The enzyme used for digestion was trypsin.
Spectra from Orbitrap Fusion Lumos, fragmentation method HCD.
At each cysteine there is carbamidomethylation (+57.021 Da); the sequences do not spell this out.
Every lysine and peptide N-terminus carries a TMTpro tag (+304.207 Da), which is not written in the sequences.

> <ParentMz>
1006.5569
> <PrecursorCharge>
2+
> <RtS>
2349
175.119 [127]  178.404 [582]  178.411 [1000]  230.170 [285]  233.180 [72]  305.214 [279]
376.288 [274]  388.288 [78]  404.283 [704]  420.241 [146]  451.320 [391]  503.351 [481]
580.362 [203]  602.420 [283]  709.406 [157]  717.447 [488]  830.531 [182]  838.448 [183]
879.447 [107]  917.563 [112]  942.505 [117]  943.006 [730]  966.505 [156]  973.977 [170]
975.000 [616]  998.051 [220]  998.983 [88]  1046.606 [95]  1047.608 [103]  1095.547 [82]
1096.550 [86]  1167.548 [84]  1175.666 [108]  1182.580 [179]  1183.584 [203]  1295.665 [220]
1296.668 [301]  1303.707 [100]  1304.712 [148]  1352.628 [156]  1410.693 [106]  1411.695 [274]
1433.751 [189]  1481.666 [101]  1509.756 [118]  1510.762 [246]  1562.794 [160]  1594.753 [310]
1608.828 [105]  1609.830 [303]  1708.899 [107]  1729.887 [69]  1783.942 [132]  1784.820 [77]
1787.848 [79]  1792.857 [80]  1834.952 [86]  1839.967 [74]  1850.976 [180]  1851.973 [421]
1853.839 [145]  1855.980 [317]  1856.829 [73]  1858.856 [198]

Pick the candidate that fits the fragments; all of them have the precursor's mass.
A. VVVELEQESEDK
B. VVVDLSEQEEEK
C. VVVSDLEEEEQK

B fits best. Matched ions (b and y): 7 for A, 19 for B and 14 for C.

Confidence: high
Fragment assignments: {"305.214": "tag ion", "376.288": "a1", "404.283": "b1", "451.320": "y1", "503.351": "b2", "580.362": "y2", "602.420": "b3", "709.406": "y3", "717.447": "b4", "830.531": "b5", "838.448": "y4", "917.563": "b6", "966.505": "y5", "998.051": "p-NH3(2+)", "1046.606": "b7", "1047.608": "b7+i", "1095.547": "y6", "1096.550": "y6+i", "1182.580": "y7", "1183.584": "y7+i", "1295.665": "y8", "1296.668": "y8+i", "1303.707": "b9", "1304.712": "b9+i", "1410.693": "y9", "1509.756": "y10", "1608.828": "y11"}